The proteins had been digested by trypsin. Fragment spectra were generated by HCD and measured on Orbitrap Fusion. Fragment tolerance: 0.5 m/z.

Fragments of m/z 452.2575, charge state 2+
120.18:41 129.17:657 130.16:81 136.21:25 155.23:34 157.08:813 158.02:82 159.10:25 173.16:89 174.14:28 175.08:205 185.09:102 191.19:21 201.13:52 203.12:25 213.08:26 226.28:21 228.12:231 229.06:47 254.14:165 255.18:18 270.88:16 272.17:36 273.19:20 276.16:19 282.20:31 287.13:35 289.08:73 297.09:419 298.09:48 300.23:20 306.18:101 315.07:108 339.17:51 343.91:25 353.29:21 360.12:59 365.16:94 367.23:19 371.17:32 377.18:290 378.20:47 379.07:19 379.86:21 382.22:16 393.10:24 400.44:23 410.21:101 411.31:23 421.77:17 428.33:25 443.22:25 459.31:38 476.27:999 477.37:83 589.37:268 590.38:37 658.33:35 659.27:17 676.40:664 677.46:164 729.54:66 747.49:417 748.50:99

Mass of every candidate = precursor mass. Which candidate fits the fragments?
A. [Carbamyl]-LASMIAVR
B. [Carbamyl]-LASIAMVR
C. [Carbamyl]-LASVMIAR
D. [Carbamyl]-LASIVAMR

Which one? D, [Carbamyl]-LASIVAMR. Matches among the b and y ions: 9 for A, 11 for B, 10 for C and 13 for D.

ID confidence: fairly high, 85%
Assignments: 129.17 [a1+], 157.08 [b1+], 175.08 [y1+], 228.12 [b2+], 287.13 [a3+], 289.08 [y2-NH3+], 297.09 [b3-H2O+], 306.18 [y2+], 315.07 [b3+], 360.12 [y3-NH3+], 377.18 [y3+], 378.20 [y3+ M+1], 410.21 [b4-H2O+], 411.31 [b4-H2O+ M+1], 428.33 [b4+], 443.22 [parent-H2O++], 459.31 [y4-NH3+], 476.27 [y4+], 477.37 [y4+ M+1], 589.37 [y5+], 590.38 [y5+ M+1], 658.33 [y6-H2O+], 676.40 [y6+], 677.46 [y6+ M+1], 747.49 [y7+], 748.50 [y7+ M+1]